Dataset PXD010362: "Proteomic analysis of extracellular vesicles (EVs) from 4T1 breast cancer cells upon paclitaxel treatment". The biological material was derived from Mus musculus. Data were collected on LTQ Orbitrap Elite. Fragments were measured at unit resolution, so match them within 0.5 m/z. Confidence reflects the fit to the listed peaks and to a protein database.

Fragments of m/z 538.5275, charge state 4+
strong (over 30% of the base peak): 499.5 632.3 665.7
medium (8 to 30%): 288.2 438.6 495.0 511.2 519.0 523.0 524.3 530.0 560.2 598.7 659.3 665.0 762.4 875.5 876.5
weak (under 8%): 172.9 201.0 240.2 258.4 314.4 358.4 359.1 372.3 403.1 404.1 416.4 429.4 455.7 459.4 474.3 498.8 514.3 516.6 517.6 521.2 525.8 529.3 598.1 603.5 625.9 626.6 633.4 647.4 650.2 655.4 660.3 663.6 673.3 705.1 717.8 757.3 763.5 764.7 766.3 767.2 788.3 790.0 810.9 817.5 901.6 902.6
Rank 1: no confident match
Observed mass: 2150.081 Da